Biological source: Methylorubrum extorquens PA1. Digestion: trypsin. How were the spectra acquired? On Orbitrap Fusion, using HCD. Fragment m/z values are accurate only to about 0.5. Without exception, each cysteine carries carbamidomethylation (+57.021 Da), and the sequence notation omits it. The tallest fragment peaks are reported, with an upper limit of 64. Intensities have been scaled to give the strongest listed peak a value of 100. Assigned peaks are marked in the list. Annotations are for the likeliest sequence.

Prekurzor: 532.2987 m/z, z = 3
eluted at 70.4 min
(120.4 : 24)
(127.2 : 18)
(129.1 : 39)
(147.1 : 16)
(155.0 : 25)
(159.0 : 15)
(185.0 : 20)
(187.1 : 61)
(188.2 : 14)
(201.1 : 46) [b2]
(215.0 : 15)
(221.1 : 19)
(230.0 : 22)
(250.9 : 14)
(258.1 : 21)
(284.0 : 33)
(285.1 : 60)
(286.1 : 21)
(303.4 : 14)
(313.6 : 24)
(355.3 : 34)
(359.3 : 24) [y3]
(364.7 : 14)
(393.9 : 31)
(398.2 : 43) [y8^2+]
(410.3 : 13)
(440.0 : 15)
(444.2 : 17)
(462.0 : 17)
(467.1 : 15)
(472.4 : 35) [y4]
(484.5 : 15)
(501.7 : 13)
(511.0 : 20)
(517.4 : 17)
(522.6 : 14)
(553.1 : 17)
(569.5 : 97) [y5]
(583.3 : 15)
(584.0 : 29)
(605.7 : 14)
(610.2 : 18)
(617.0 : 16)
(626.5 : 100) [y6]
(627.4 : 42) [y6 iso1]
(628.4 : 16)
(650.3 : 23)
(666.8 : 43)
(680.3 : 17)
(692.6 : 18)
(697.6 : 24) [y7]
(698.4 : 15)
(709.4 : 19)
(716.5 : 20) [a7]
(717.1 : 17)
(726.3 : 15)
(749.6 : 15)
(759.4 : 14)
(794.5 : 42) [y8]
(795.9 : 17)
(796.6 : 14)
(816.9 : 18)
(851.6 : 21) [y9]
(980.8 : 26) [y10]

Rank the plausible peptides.
1) AETVTIEGPAGPLALR - confident

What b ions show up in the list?
b2.

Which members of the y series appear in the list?
y3, y4, y5, y6, y7, y8, y9 and y10.